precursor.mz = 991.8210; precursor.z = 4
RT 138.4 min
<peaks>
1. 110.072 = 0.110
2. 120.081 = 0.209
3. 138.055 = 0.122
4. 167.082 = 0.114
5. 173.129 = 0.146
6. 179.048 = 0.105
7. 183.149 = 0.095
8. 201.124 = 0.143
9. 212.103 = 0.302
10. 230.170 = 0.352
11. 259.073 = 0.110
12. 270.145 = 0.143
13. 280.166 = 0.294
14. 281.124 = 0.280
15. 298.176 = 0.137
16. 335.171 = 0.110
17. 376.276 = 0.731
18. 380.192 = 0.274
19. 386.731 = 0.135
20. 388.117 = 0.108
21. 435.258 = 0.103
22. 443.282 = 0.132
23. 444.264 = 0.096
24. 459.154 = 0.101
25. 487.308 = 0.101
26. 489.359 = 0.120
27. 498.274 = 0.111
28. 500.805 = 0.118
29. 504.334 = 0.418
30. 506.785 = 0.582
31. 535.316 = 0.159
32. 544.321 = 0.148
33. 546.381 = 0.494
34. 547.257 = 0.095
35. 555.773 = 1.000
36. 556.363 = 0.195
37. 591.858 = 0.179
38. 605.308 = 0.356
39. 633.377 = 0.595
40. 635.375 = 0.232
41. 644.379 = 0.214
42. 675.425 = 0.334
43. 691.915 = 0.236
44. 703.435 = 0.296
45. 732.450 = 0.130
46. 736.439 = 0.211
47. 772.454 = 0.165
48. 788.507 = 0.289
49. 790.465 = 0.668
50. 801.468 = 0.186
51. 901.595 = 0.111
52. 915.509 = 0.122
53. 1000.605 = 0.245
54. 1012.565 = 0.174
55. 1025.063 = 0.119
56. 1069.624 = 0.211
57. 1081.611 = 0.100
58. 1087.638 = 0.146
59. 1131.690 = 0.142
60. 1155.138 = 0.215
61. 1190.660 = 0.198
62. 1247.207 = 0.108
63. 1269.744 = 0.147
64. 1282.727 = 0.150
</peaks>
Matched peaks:
mz,ion
376.276,y1
790.465,b5
546.381,y3
230.170,whole tag
675.425,y4
703.435,b4
280.166,internal SPL-H2O
788.507,y5
1000.605,b7
1155.138,y19 2+
1069.624,b8-H2O
120.081,imm. F
1190.660,y20 2+
556.363,b3
772.454,b5-H2O
1282.727,y22 2+
1269.744,b10-H2O
1087.638,b8
1131.690,y8
298.176,internal SPL
443.282,b2
489.359,y2
1025.063,y17 2+
901.595,y6
110.072,imm. H
1247.207,y21 2+
1081.611,y18 2+
Best candidate: (tmt)-NVIFSPLSISIALAFLSLGAHDHTVTEILEGLK(tmt)
Certainty: 99%
Also possible: none found
Formula: C178[13C]8H301N41[15N]2O51
Matched intensity: 45%
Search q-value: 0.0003
Observed mass: 3963.255 Da
Residues whose order the peaks leave open: N1-V2, P6-L7, I9-I11, S17-V25, T26-E27

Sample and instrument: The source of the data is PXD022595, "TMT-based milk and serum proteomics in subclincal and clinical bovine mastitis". Sample: Bos taurus. Sample conditions: material: serum. Proteins were subjected to digestion with trypsin. Spectra from Q Exactive.